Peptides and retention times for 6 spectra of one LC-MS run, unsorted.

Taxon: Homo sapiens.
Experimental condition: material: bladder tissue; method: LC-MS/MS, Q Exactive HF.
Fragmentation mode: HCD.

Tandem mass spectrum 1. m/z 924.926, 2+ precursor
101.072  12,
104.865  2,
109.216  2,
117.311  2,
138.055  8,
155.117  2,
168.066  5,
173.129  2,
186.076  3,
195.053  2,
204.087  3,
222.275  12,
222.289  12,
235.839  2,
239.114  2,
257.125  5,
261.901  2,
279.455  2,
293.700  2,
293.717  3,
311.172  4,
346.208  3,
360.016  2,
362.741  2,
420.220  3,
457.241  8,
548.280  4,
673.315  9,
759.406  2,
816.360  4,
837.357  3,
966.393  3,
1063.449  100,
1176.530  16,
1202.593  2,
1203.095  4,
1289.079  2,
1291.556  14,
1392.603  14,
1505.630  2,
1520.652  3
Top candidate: LSQQTDLPEC(cam)EQSSAR
Assignment confidence: near certain
Explained peaks: 1063.449 y9 | 1176.530 y10 | 1291.556 y11 | 1392.603 y12 | 101.072 immonium Q | 673.315 b6 | 457.241 b4 | 257.125 int QQ | 311.172 b3-H2O | 548.280 y5 | 837.357 y7 | 966.393 y8 | 1520.652 y13 | 420.220 y4 | 173.129 a2
Retention time: 31.9 min

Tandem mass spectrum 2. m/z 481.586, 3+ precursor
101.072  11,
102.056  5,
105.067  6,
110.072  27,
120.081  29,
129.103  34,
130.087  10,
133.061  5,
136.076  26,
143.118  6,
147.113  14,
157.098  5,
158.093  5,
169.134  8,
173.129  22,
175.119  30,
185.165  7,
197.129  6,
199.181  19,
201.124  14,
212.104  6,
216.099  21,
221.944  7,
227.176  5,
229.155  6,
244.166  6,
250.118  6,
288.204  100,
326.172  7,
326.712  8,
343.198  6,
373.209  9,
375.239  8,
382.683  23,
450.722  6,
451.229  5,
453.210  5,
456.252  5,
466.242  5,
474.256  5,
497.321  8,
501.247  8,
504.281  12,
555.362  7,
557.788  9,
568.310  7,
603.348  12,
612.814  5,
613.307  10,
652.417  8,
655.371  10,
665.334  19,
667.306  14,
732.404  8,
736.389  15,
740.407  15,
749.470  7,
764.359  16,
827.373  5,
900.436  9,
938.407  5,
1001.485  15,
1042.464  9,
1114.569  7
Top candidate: ISQLTC(cam)HVTDIR
Assignment confidence: near certain
Explained peaks: 288.204 y2 | 175.119 y1 | 110.072 immonium H | 173.129 a2 | 216.099 int SQ | 665.334 y11++ | 740.407 y6 | 1001.485 y8 | 201.124 b2 | 603.348 y5 | 504.281 y4 | 101.072 immonium Q | 613.307 y10-NH3++ | 557.788 y9++ | 900.436 y7 | 501.247 y8++ | 1114.569 y9 | 343.198 int QLT | 450.722 y7++ | 158.093 y1-NH3 | 612.814 y10-H2O++ | 453.210 int HVTD
Retention time: 40.9 min

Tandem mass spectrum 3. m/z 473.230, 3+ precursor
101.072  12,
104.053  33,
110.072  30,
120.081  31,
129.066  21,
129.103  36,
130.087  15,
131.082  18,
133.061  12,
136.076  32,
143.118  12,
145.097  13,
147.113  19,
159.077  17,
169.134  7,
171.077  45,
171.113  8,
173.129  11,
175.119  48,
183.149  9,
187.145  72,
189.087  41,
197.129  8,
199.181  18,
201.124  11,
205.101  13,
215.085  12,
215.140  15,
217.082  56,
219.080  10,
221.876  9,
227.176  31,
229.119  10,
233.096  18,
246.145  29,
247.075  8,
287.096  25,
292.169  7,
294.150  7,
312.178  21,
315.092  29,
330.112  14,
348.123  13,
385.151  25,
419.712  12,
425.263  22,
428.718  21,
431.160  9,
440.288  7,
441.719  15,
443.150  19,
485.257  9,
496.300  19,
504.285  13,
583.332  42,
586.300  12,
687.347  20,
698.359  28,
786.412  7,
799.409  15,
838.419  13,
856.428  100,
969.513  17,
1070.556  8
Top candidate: TDMTIGTDSALHR
Assignment confidence: near certain
Explained peaks: 856.428 y8 | 187.145 int TI-CO | 217.082 b2 | 175.119 y1 | 583.332 y5 | 189.087 a2 | 104.053 immonium M | 110.072 immonium H | 698.359 y6 | 425.263 y3 | 312.178 y2 | 428.718 y8++ | 496.300 y4 | 233.096 int MT | 131.082 int GT-CO | 969.513 y9 | 159.077 int GT | 799.409 y7 | 215.140 int TI | 330.112 b3-H2O | 838.419 y8-H2O | 348.123 b3 | 205.101 int MT-CO | 419.712 y8-H2O++ | 215.085 int MT-H2O | 143.118 int IG-CO | 219.080 int DM-CO | 485.257 y9++ | 431.160 b4-H2O | 171.113 int IG | 197.129 int TI-H2O | 1070.556 y10 | 247.075 int DM | 292.169 y5++
Retention time: 39.2 min

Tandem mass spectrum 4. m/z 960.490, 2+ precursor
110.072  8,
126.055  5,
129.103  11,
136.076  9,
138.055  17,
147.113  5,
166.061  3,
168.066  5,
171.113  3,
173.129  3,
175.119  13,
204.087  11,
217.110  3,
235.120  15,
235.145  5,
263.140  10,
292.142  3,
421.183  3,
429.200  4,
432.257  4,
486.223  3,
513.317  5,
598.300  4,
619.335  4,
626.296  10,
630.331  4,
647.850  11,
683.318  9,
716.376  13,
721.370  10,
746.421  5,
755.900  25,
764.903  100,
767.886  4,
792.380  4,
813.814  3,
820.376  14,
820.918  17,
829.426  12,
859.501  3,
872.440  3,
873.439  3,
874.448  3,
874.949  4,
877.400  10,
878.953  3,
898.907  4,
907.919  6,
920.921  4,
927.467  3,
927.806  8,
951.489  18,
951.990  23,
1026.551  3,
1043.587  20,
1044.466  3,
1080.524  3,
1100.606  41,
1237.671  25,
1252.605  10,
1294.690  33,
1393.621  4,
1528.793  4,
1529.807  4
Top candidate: YVEPHGHGPSLSVQGLSR
Assignment confidence: near certain
Explained peaks: 764.903 y15++ | 1100.606 y11 | 1294.690 y13 | 1237.671 y12 | 755.900 y15-H2O++ | 951.990 precursor-NH3++ | 1043.587 y10 | 951.489 precursor-H2O++ | 820.918 b16-H2O++ | 235.120 int PH | 820.376 b7 | 716.376 y14++ | 175.119 y1 | 829.426 y16++ | 647.850 y13++ | 263.140 b2 | 626.296 b5 | 877.400 b8 | 683.318 b6 | 136.076 immonium Y | 110.072 immonium H | 235.145 a2 | 746.421 y7 | 619.335 y12++ | 792.380 a7 | 429.200 int PHGH | 598.300 a5 | 1529.807 y15 iso1 | 1528.793 y15 | 432.257 y4 | 486.223 int PHGHG | 878.953 y17++ | 873.439 b17++ | 1026.551 y10-NH3 | 421.183 int EPHG | 171.113 int GL | 859.501 y8 | 292.142 int PHG
Retention time: 43.0 min

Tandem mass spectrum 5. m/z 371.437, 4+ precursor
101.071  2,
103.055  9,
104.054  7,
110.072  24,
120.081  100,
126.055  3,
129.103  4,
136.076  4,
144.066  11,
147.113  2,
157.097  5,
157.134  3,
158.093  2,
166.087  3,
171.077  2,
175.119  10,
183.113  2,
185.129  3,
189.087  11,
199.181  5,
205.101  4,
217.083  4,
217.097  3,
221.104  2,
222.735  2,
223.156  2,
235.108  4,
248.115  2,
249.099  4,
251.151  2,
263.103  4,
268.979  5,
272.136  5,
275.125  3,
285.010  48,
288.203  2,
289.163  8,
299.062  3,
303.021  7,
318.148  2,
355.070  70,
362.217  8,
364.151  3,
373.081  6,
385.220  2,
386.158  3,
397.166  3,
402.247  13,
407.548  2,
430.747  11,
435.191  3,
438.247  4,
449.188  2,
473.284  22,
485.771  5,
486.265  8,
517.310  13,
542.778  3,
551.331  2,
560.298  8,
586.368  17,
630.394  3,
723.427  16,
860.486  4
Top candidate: FDTMQHHLALNR
Assignment confidence: near certain
Explained peaks: 120.081 immonium F | 110.072 immonium H | 473.284 y4 | 586.368 y5 | 723.427 y6 | 402.247 y3 | 189.087 int DT-CO | 430.747 y7++ | 175.119 y1 | 362.217 y6++ | 486.265 y8-NH3++ | 289.163 y2 | 560.298 y9++ | 104.054 immonium M | 272.136 y2-NH3 | 263.103 b2 | 860.486 y7 | 235.108 a2 | 217.083 int DT | 157.134 int LA-CO | 397.166 int MQH | 275.125 int HH | 364.151 b3 | 185.129 int LA | 101.071 immonium Q | 449.188 b7++ | 158.093 y1-NH3 | 223.156 int HL-CO | 251.151 int HL | 385.220 y3-NH3 | 407.548 y10+++
Retention time: 39.3 min

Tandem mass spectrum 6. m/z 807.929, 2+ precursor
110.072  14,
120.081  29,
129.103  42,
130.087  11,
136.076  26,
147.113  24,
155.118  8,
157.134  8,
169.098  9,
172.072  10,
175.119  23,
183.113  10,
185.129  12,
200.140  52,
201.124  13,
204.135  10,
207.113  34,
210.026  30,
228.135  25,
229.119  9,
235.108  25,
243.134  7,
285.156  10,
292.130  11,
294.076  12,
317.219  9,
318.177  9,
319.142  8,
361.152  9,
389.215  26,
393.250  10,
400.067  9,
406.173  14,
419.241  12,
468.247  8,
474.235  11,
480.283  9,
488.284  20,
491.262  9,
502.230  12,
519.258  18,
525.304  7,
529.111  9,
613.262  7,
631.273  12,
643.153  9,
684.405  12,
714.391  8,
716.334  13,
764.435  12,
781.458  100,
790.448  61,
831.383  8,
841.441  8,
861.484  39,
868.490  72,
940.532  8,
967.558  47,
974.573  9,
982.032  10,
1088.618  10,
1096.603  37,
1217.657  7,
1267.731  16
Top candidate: SFGNLEVSPPVVANGK
Assignment confidence: near certain
Explained peaks: 781.458 y8 | 868.490 y9 | 200.140 int NL-CO | 967.558 y10 | 129.103 y1-H2O | 1096.603 y11 | 207.113 a2 | 120.081 immonium F | 389.215 y4 | 235.108 b2 | 228.135 int NL | 147.113 y1 | 488.284 y5 | 519.258 b5 | 406.173 b4 | 201.124 int EV-CO | 502.230 b5-NH3 | 684.405 y7 | 631.273 b6-NH3 | 764.435 y8-NH3 | 292.130 b3 | 130.087 y1-NH3 | 204.135 y2 | 172.072 int GN | 285.156 int GNL | 393.250 int PPVV | 318.177 y3 | 491.262 a5 | 229.119 int EV | 319.142 int FGN | 243.134 int LE
Retention time: 60.3 min